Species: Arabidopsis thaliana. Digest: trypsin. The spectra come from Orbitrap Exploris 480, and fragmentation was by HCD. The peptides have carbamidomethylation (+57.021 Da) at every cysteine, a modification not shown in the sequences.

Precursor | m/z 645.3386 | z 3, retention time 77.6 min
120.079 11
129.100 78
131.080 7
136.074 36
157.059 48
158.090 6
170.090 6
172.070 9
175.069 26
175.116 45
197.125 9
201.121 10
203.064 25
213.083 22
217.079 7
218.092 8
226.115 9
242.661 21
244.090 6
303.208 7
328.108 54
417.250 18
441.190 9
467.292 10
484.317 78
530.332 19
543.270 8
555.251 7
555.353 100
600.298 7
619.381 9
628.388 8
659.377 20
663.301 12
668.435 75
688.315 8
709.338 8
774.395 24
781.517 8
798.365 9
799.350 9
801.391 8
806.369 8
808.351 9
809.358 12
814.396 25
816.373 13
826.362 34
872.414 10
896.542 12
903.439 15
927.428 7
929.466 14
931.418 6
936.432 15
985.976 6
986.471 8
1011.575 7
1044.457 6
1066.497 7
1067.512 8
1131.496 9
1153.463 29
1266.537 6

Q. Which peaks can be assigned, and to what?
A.
175.116 y1
484.317 y4
242.661 y4²⁺
555.353 y5
668.435 y6
781.517 y7
896.542 y8
1011.575 y9
172.070 b2
663.301 b6
826.362 b7
1153.463 b10
1266.537 b11
158.090 y1-NH3
467.292 y4-NH3
808.351 b7-H2O
798.365 a7
197.125 int PV
213.083 int PD
217.079 int DT
328.108 int PDD
441.190 int PDDL
120.079 F immonium
136.074 Y immonium

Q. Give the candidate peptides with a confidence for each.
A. GNFKDTYPDDLLAPVLR, almost certain

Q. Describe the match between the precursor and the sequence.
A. By calculation the m/z is 645.3388, which means an error of -0.3 ppm.

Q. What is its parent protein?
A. 3-ketoacyl-CoA thiolase 2, peroxisomal (PED1, Q56WD9), residues 68 to 84.

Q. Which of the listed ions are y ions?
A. y1, y4, y5, y6, y7, y8 and y9.

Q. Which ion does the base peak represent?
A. Ion y5 is the peak at m/z 555.353: the last 5 residues (APVLR), charge 1+.